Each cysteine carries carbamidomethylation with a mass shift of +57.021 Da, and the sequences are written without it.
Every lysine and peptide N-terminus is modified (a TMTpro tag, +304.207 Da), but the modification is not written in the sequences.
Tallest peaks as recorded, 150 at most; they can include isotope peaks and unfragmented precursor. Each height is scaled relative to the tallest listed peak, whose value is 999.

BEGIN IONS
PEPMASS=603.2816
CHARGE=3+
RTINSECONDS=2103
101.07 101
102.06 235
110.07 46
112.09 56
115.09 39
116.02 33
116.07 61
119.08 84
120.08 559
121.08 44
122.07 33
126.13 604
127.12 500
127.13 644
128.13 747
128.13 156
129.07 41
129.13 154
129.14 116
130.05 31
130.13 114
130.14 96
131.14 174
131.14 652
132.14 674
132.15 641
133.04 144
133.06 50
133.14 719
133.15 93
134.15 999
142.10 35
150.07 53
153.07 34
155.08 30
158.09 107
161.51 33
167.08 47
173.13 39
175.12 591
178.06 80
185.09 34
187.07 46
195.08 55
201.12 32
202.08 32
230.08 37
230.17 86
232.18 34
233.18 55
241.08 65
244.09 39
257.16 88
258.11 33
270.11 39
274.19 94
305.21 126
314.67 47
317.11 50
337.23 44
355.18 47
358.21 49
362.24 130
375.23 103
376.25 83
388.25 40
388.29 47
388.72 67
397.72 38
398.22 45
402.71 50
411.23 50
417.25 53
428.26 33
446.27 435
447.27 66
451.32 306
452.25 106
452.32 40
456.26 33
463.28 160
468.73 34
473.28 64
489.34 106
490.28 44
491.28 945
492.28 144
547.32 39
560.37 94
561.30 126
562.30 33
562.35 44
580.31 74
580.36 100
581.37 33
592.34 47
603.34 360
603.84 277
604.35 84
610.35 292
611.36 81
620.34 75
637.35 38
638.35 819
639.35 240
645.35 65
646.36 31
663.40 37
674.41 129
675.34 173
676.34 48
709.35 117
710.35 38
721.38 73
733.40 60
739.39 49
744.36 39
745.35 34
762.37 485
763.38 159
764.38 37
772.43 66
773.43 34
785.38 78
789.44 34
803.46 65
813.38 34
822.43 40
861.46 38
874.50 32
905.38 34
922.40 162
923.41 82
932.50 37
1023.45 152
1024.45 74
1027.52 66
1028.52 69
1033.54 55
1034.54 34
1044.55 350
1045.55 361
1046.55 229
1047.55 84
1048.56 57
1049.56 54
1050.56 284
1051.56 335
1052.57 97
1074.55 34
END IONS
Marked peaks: 175.12 = y1 +R | 274.19 = y2 +V | 375.23 = y3 +T | 446.27 = y4 +A | 561.30 = y5 +D | 675.34 = y6 +N | 762.37 = y7 +S | 922.40 = y8 +C | 1023.45 = y9 +T | 362.24 = b1 +G | 491.28 = b2 +E | 638.35 = b3 +F | 785.38 = b4 +M[Oxidation] | 158.09 = y1-NH3 | 257.16 = y2-NH3 | 358.21 = y3-NH3 | 428.26 = y4-H2O | 744.36 = y7-H2O | 745.35 = y7-NH3 | 905.38 = y8-NH3 | 620.34 = b3-H2O | 721.38 = b4-CH4SO | 822.43 = b5-CH4SO | 463.28 = a2 | 610.35 = a3 | 173.13 = internal-TV-CO | 187.07 = internal-DA | 201.12 = internal-TV | 202.08 = internal-SN | 230.08 = internal-ND | 317.11 = internal-SND | 102.06 = E immonium | 112.09 = R-NH3 immonium | 120.08 = F immonium | 133.04 = C(cam) immonium | 305.21 = tag ion | 126.13 = reporter ion | 127.12 = reporter ion | 127.13 = reporter ion | 128.13 = reporter ion | 128.13 = reporter ion | 129.13 = reporter ion | 129.14 = reporter ion | 130.13 = reporter ion | 130.14 = reporter ion | 131.14 = reporter ion | 131.14 = reporter ion | 132.14 = reporter ion | 132.15 = reporter ion | 133.14 = reporter ion | 133.15 = reporter ion | 134.15 = reporter ion | 121.08 = F immonium iso1 | 447.27 = y4 iso1 | 492.28 = b2 iso1 | 562.30 = y5 iso1 | 611.36 = a3 iso1 | 639.35 = b3 iso1 | 676.34 = y6 iso1 | 763.38 = y7 iso1 | 764.38 = y7 iso2 | 923.41 = y8 iso1 | 1024.45 = y9 iso1
Proposed sequence: GEFM[Oxidation]TCSNDATVR
Posterior probability: 99%
Modifications: oxidation on M4
Chemical formula: C67[13C]7H119N19[15N]2O27S2
Monoisotopic mass: 1806.8201 Da
Bonds covered: 12 of 12
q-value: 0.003
Species: Homo sapiens
Observed mass: 1806.823 Da
Residues whose order the peaks leave open: none

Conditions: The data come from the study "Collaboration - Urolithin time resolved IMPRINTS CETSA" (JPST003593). The sample comes from Homo sapiens. The sample: strain: HEK293; material: cells; fraction: 2. The enzyme used for digestion was trypsin. Recorded with HCD fragmentation (instrument: Q Exactive).